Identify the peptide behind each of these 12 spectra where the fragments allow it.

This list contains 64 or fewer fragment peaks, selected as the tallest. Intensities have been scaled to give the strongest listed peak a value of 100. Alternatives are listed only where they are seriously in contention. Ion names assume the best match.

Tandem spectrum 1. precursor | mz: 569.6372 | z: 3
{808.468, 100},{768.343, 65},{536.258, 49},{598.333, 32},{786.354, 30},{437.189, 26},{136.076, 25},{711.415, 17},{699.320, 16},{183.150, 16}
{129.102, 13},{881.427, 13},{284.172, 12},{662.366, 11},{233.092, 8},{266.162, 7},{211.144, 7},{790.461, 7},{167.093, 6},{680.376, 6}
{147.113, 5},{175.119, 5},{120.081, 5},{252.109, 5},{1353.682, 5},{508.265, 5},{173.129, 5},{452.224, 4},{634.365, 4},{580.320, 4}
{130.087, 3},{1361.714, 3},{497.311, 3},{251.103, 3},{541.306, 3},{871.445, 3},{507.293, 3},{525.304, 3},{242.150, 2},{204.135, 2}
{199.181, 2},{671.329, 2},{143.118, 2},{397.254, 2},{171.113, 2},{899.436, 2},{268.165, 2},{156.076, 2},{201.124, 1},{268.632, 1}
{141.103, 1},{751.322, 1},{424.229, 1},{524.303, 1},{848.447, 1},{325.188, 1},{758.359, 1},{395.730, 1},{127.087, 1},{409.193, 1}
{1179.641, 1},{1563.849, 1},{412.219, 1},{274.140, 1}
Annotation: y1 = 147.113; y2 = 284.172; y3 = 397.254; y5 = 541.306; y6 = 598.333; y7 = 711.415; y8 = 808.468; b2 = 252.109; b4 = 437.189; b5 = 536.258; b5++ = 268.632; b6 = 699.320; b7 = 786.354; b8 = 899.436; y1-H2O = 129.102; y1-NH3 = 130.087; y2-H2O = 266.162; y6-H2O = 580.320; y8-H2O = 790.461; y8-H2O++ = 395.730; b7-H2O = 768.343; b8-H2O = 881.427; a1 = 167.093; a4 = 409.193; a5 = 508.265; a6 = 671.329; a7 = 758.359; a8 = 871.445; int LG-CO = 143.118; int LG = 171.113; int SI-CO = 173.129; int IP-CO = 183.150; int SI = 201.124; int IP = 211.144; int YS-H2O = 233.092; int YS = 251.103; int PLG = 268.165; int PLGG = 325.188; int PLGGS = 412.219; int PLGGSL = 525.304; Imm-Y = 136.076
Candidate sequences:
1. [+57.0215]-HGGQVYSIPLGGSLHK (50%)
2. H[+57.0215]GGQVYSIPLGGSLHK (20%)
3. none of these (30%)
Same sequence; the site is what is uncertain.
Precursor neutral mass: 1705.890 Da

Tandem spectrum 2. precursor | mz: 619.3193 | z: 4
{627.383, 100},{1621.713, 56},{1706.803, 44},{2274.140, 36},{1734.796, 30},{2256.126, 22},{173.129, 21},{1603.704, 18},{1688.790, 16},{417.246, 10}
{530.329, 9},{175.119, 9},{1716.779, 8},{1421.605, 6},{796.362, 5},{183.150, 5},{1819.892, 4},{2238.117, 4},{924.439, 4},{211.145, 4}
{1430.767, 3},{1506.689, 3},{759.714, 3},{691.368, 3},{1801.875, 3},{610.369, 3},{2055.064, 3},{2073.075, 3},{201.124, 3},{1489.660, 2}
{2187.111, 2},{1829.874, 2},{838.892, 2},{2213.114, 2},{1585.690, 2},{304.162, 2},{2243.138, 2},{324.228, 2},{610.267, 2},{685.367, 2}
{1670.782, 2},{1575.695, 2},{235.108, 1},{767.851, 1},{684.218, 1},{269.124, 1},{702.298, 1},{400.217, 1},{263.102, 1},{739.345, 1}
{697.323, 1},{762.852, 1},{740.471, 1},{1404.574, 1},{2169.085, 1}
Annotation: y1 = 175.119; y2 = 304.162; y3 = 417.246; y4 = 530.329; y5 = 627.383; y6 = 740.471; y18 = 2187.111; y19 = 2274.140; b2 = 201.124; b6 = 684.218; b14 = 1621.713; b15 = 1734.796; b16++ = 924.439; y3-NH3 = 400.217; y18-H2O = 2169.085; y19-H2O = 2256.126; b13-H2O = 1489.660; b14-H2O = 1603.704; b15-H2O = 1716.779; b16-H2O = 1829.874; a2 = 173.129; a15 = 1706.803; int LP-CO = 183.150; int LP = 211.145; int LLP = 324.228
Candidate sequences:
1. SLSDQDRELPQISNLLPLLER, carrying a calcium ion in place of two protons (+37.947 Da) at an undetermined site (90%)
Precursor neutral mass: 2473.248 Da

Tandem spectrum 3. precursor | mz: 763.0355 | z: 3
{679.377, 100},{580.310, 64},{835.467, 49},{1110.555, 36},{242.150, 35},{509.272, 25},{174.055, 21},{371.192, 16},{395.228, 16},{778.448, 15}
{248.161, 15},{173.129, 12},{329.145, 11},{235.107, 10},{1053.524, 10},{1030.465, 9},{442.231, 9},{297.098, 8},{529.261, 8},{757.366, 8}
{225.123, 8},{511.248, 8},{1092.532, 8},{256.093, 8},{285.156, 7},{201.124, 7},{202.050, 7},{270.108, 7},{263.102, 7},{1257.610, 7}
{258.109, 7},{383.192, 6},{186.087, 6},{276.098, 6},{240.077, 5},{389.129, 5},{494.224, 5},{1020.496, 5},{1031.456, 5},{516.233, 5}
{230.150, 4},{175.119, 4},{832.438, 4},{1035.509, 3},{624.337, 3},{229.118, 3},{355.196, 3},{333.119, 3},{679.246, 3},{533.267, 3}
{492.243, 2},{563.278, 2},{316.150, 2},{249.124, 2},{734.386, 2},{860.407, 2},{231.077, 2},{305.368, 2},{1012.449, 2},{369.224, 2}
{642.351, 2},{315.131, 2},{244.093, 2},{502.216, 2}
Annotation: y2 = 248.161; y3 = 395.228; y4 = 509.272; y5 = 580.310; y6 = 679.377; y7 = 778.448; y8 = 835.467; y9 = 1053.524; y10 = 1110.555; y11 = 1257.610; b2 = 242.150; b3 = 371.192; b4 = 442.231; b5 = 529.261; b6 = 642.351; b7 = 757.366; b10 = 1030.465; y2-H2O = 230.150; y4-NH3 = 492.243; y5-NH3 = 563.278; y10-H2O = 1092.532; b2-NH3 = 225.123; b5-H2O = 511.248; b6-H2O = 624.337; b10-H2O = 1012.449; int SL-CO = 173.129; int AN = 186.087; int SL = 201.124; int LD = 229.118; int DF-CO = 235.107; int FT = 249.124; int QE = 258.109; int DF = 263.102; int GW[+31.9898] = 276.098; int VAN = 285.156; int SLD = 316.150; int QEA = 329.145; int GW[+31.9898]G = 333.119; int DGTD = 389.129
Candidate sequences:
1. LQEASLDGTDFGW[+31.9898]GVVANFTK (90%)
Precursor neutral mass: 2286.085 Da

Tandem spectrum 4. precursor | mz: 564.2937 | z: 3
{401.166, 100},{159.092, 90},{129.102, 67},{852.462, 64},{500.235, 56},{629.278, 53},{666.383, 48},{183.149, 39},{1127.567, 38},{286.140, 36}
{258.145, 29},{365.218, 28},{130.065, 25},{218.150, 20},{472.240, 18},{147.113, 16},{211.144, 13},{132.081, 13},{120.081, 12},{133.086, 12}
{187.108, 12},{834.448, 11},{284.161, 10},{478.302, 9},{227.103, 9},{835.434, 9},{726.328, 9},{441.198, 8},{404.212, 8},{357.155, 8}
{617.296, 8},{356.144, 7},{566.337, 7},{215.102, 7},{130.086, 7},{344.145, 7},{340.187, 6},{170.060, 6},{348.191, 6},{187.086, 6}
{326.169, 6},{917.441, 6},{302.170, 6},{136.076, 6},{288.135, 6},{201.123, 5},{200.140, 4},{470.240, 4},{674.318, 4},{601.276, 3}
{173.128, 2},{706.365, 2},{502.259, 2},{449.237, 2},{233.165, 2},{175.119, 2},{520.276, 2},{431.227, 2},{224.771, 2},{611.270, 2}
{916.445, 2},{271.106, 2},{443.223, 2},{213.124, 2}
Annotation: y1 = 147.113; y2 = 218.150; y3 = 365.218; y4 = 478.302; y6 = 666.383; y7 = 852.462; b2 = 286.140; b3 = 401.166; b4 = 500.235; b5 = 629.278; b6 = 726.328; y1-NH3 = 130.086; y2-H2O = 200.140; y2-NH3 = 201.123; y3-NH3 = 348.191; y7-H2O = 834.448; y7-NH3 = 835.434; b5-H2O = 611.270; a1 = 129.102; a2 = 258.145; a4 = 472.240; int PI-CO = 183.149; int DV-CO = 187.108; int PI = 211.144; int DV = 215.102; int EP = 227.103; int TSL-H2O = 284.161; int WT = 288.135; int TSL = 302.170; int VEP = 326.169; int EPI = 340.187; int EDV = 344.145; int DVEP = 441.198; int TSLF = 449.237; Imm-F = 120.081; Imm-W = 159.092
Candidate sequences:
1. [+57.0215]-VEDVEPIWTSLFAK (75%)
2. none of these (25%)
Precursor neutral mass: 1689.859 Da

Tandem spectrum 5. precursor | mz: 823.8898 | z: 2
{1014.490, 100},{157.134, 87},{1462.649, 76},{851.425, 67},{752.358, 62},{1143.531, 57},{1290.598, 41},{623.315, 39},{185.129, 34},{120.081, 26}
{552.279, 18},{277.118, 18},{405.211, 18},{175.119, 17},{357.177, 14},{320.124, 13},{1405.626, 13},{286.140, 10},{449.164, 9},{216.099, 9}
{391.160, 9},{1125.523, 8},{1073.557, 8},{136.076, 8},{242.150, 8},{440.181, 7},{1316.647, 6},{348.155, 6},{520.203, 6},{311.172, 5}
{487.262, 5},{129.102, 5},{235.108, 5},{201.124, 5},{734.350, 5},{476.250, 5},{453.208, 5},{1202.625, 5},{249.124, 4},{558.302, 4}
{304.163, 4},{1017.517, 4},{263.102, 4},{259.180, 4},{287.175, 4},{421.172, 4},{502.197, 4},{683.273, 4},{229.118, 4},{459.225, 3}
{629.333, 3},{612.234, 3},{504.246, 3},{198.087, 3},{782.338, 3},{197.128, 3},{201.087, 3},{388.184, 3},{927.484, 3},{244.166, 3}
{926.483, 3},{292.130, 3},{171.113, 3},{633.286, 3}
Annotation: y1 = 175.119; y2 = 304.163; y3 = 405.211; y4 = 552.279; y5 = 623.315; y6 = 752.358; y7 = 851.425; y8 = 1014.490; y9 = 1143.531; y10 = 1290.598; y11 = 1405.626; y12 = 1462.649; b2 = 185.129; b3 = 242.150; b4 = 357.177; b5 = 504.246; b6 = 633.286; y3-NH3 = 388.184; y6-H2O = 734.350; y9-H2O = 1125.523; a2 = 157.134; a5 = 476.250; int IG = 171.113; int EA = 201.087; int VE-CO = 201.124; int VE = 229.118; int DF-CO = 235.108; int FT = 249.124; int DF = 263.102; int FE = 277.118; int IGD = 286.140; int GDF = 320.124; int EAF = 348.155; int FEY = 440.181; int GDFE = 449.164; Imm-F = 120.081; Imm-Y = 136.076
Candidate sequences:
1. AIGDFEYVEAFTER (99%)
Precursor neutral mass: 1645.765 Da

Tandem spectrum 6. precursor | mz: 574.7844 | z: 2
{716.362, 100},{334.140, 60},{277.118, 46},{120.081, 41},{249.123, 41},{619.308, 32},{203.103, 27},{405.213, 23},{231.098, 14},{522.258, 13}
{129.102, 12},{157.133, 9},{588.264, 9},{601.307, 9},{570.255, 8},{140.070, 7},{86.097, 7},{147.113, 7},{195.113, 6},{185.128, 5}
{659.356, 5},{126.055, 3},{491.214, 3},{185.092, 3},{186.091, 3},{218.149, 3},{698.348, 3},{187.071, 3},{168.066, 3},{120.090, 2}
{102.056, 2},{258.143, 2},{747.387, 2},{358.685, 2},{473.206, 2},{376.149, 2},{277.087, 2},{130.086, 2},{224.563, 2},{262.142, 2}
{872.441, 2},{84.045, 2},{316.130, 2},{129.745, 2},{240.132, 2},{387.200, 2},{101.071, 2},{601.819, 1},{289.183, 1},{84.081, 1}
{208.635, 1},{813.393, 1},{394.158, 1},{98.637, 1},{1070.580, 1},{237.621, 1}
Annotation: y1 = 147.113; y2 = 262.142; y4 = 522.258; y5 = 619.308; y6 = 716.362; y6++ = 358.685; b2 = 277.118; b3 = 334.140; y1-H2O = 129.102; y1-NH3 = 130.086; y6-H2O = 698.348; b3-H2O = 316.130; a2 = 249.123; int EG = 187.071; int PP = 195.113; int PYD = 376.149; int PPYD = 473.206; int PPPYD = 570.255; Imm-E-H2O = 84.045; Imm-K-NH3 = 84.081; Imm-E = 102.056; Imm-F = 120.081
Candidate sequences:
1. FEGVPPPYDK (99%)
Precursor neutral mass: 1147.554 Da

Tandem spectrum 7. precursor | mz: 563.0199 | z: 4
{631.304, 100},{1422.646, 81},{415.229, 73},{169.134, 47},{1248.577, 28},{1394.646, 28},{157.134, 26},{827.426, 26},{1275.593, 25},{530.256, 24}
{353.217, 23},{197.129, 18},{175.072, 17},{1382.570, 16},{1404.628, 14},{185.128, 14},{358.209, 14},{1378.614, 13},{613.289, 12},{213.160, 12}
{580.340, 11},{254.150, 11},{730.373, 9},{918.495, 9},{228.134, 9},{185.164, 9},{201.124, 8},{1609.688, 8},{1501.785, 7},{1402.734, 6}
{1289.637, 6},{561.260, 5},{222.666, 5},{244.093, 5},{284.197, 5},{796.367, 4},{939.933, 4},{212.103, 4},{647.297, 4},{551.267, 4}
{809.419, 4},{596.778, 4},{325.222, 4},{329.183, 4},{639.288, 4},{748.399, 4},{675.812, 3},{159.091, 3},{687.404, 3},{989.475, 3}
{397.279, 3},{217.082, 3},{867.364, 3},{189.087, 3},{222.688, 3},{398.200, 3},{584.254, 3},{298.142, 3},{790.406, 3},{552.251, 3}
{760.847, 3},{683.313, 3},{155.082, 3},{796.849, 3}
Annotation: y3 = 358.209; y4 = 415.229; y5 = 530.256; y6 = 631.304; y7 = 730.373; y8 = 827.426; y13 = 1382.570; y15 = 1609.688; y18++ = 939.933; y19++ = 989.475; b2 = 175.072; b14 = 1422.646; y4-NH3 = 398.200; y6-H2O = 613.289; y8-H2O = 809.419; b13-H2O = 1275.593; b14-H2O = 1404.628; a14 = 1394.646; int GP = 155.082; int PV-CO = 169.134; int VI-CO = 185.164; int TD-CO = 189.087; int PV = 197.129; int LS = 201.124; int PN = 212.103; int VI = 213.160; int TD = 217.082; int IN = 228.134; int PVG = 254.150; int PVGV = 353.217
Candidate sequences:
1. SSPVGVINLSEATEPVTDGPNK and a calcium ion in place of two protons (+37.947 Da), position not fixed by the fragments (90%)
Precursor neutral mass: 2248.050 Da

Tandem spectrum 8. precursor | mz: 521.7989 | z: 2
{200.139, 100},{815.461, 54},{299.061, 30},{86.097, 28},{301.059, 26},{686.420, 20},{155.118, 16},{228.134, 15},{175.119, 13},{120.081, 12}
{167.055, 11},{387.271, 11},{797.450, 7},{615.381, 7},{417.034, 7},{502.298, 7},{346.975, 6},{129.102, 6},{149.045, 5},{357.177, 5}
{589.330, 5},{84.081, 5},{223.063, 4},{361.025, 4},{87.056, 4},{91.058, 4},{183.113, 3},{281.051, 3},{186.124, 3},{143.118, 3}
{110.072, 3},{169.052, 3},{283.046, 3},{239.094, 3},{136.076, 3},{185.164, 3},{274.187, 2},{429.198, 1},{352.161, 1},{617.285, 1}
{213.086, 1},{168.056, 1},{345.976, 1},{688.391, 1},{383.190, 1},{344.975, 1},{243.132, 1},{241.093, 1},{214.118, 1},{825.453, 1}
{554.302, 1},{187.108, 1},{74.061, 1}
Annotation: y1 = 175.119; y2 = 274.187; y3 = 387.271; y4 = 502.298; y5 = 615.381; y6 = 686.420; y7 = 815.461; b2 = 228.134; b3 = 357.177; y7-H2O = 797.450; a1 = 87.056; a2 = 200.139; int IE = 243.132; int EALD = 429.198; Imm-L/I = 86.097
Candidate sequences:
1. [+57.0215]-GIEALDIVR (65%)
2. none of these (35%)
Precursor neutral mass: 1041.583 Da

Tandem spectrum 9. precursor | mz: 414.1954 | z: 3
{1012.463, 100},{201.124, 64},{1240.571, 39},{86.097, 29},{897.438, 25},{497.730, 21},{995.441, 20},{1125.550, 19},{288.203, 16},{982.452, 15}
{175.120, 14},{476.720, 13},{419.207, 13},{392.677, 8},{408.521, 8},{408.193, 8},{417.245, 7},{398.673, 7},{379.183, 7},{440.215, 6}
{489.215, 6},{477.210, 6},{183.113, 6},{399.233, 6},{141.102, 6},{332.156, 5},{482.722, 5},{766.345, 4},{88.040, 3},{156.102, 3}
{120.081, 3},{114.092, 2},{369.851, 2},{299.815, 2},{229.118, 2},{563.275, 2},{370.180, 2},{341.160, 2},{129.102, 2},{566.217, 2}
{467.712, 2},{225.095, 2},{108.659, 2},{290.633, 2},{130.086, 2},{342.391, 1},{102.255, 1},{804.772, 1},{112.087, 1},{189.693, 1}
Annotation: y1 = 175.120; y2 = 288.203; y3 = 417.245; y6++ = 392.677; y7 = 897.438; y7+++ = 299.815; y8 = 1012.463; y9 = 1125.550; y9++ = 563.275; b2 = 229.118; y3-H2O = 399.233; y4-H2O = 566.217; y6-H2O = 766.345; y7-H2O++ = 440.215; y8-NH3 = 995.441; y8-H2O++ = 497.730; a1 = 88.040; a2 = 201.124; p-H2O+++ = 408.193; p-NH3+++ = 408.521; p = 1240.571; Imm-L/I = 86.097; Imm-R-NH3 = 112.087
Candidate sequences:
1. DLDIISEELR with a calcium ion in place of two protons (+37.947 Da) (unlocalised) (90%)
Precursor neutral mass: 1239.564 Da

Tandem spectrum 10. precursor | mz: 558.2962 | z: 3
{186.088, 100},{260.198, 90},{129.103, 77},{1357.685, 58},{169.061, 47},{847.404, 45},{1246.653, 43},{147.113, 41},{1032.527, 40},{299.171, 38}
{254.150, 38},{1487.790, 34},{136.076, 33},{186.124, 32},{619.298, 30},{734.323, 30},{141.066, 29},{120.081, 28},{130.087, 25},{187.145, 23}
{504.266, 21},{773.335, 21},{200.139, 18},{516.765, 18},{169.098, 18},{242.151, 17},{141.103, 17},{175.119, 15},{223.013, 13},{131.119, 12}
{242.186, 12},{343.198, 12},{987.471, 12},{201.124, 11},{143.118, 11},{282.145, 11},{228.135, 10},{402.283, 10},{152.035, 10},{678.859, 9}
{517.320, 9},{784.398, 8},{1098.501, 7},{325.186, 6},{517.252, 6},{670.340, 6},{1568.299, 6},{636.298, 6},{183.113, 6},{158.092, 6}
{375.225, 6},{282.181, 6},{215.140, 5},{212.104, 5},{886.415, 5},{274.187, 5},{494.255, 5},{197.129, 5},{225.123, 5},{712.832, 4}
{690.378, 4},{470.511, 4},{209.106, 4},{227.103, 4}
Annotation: y1 = 147.113; y2 = 260.198; y3 = 375.225; y4 = 504.266; y5 = 619.298; y6 = 734.323; y7 = 847.404; y8 = 1032.527; y8++ = 516.765; y10 = 1246.653; y12 = 1487.790; b2 = 186.088; b3 = 299.171; y1-H2O = 129.103; y1-NH3 = 130.087; y2-H2O = 242.186; y11-NH3 = 1357.685; y11-H2O++ = 678.859; b2-NH3 = 169.061; b3-NH3 = 282.145; a2 = 158.092; int TI-CO = 187.145; int TI-H2O = 197.129; int NL-CO = 200.139; int TI = 215.140; int NL = 228.135; int LQ = 242.151; int LQT-H2O = 325.186; int LQT = 343.198
Candidate sequences:
1. ANLQTIK[+57.0215]LDDEDLK (90%)
Precursor neutral mass: 1671.867 Da

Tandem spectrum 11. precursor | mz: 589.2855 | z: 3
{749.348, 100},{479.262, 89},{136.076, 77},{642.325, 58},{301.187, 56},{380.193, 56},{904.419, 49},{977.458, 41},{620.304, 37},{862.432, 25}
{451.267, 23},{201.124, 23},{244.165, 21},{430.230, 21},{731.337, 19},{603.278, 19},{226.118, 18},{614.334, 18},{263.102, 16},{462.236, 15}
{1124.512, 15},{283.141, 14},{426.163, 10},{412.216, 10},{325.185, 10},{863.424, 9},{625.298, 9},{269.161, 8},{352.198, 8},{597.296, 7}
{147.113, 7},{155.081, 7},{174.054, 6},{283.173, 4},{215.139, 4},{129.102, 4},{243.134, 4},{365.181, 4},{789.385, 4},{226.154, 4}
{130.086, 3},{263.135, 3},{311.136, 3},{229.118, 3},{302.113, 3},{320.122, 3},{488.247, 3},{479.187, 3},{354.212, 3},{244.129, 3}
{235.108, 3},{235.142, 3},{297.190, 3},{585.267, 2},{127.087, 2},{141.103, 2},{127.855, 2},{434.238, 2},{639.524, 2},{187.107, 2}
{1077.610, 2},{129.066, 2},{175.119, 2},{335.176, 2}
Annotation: y1 = 147.113; y2 = 244.165; y3 = 301.187; y4 = 430.230; y5 = 620.304; y6 = 749.348; y7 = 862.432; y8 = 977.458; b2 = 155.081; b4 = 380.193; b5 = 479.262; b6 = 642.325; b8 = 904.419; y1-H2O = 129.102; y1-NH3 = 130.086; y2-H2O = 226.154; y4-H2O = 412.216; y5-NH3 = 603.278; y6-H2O = 731.337; b5-NH3 = 462.236; b6-NH3 = 625.298; a2 = 127.087; a4 = 352.198; a5 = 451.267; a6 = 614.334; int DI-CO = 201.124; int IE-CO = 215.139; int PQ = 226.118; int DI = 229.118; int FD-CO = 235.108; int IE = 243.134; int FD = 263.102; int GPQ = 283.141; int EW[+3.9949]-H2O = 302.113; int EW[+3.9949] = 320.122; int PQV = 325.185; int YFD = 426.163; int PQVY = 488.247; Imm-Y = 136.076
Candidate sequences:
1. PGPQVYFDIEW[+3.9949]EGPK (90%)
Precursor neutral mass: 1764.835 Da

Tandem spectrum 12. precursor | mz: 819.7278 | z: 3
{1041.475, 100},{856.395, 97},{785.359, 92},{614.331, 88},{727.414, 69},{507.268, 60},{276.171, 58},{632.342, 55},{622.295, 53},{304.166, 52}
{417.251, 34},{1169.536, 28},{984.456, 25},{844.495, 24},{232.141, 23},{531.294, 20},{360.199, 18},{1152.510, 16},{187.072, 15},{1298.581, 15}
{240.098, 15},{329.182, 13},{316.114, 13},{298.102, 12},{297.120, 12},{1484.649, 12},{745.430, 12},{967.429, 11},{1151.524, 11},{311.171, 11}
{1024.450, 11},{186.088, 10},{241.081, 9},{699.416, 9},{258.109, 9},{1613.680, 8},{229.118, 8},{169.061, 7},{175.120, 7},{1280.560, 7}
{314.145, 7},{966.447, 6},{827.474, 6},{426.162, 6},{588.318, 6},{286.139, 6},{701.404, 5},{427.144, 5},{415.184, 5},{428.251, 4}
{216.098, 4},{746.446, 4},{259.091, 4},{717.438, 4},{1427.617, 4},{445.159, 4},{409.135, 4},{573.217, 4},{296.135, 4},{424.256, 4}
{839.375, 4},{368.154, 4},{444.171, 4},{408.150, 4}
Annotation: y1 = 175.120; y2 = 232.141; y3 = 360.199; y4 = 507.268; y5 = 622.295; y6 = 785.359; y7 = 856.395; y8 = 984.456; y9 = 1041.475; y10 = 1169.536; y11 = 1298.581; y12 = 1427.617; y13 = 1484.649; y14 = 1613.680; b2 = 304.166; b3 = 417.251; b4 = 531.294; b5 = 632.342; b6 = 745.430; b7 = 844.495; y7-NH3 = 839.375; y8-H2O = 966.447; y8-NH3 = 967.429; y9-NH3 = 1024.450; y10-H2O = 1151.524; y10-NH3 = 1152.510; y11-H2O = 1280.560; b5-H2O = 614.331; b6-H2O = 727.414; b7-NH3 = 827.474; a2 = 276.171; int EG-H2O = 169.061; int QG = 186.088; int EG = 187.072; int NT = 216.098; int VE = 229.118; int EQ-H2O = 240.098; int EE-H2O = 241.081; int EQ = 258.109; int EE = 259.091; int VEG = 286.139; int EGE-H2O = 298.102; int LNT-H2O = 311.171; int QGQ = 314.145; int EGE = 316.114; int LNT = 329.182; int VEGE = 415.184; int NTIV = 428.251; int GEEQ = 444.171; int EGEE = 445.159
Candidate sequences:
1. [+57.0215]-VFLNTIVEGEEQGQAYDFQGR (75%)
2. none of these (25%)
Precursor neutral mass: 2456.162 Da

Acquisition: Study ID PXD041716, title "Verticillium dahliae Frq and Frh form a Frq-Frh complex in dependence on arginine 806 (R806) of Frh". Species of origin: Verticillium dahliae JR2. The protease used was trypsin. Measurements were performed with Q Exactive HF as the instrument. Charge deconvolution was applied to those fragments whose charge was readable.